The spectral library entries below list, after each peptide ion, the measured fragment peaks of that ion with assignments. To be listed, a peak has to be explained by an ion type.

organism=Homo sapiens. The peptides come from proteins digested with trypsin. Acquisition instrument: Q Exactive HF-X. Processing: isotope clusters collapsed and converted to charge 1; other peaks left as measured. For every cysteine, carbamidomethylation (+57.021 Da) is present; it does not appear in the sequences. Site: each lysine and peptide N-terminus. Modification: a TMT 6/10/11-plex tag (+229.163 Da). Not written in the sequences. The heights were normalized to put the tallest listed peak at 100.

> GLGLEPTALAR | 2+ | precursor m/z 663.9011
* 158.0928	10 (y1-NH3)
* 175.1194	51 (y1)
* 229.1302	9 (y2-NH3)
* 230.1709	100 (intact tag)
* 252.1354	9 (internal-PTA-H2O)
* 270.1456	9 (internal-PTA)
* 287.1925	21 (b1)
* 372.2817	12 (a2)
* 400.2766	10 (b2)
* 457.2984	15 (b3)
* 570.3830	18 (b4)
* 628.3795	29 (y6)
* 671.4306	7 (a5)
* 699.4258	47 (b5)
* 927.5283	9 (y9)
* 968.5648	9 (b8)
* 1326.7999	78 (precursor)
Estimated confidence: confident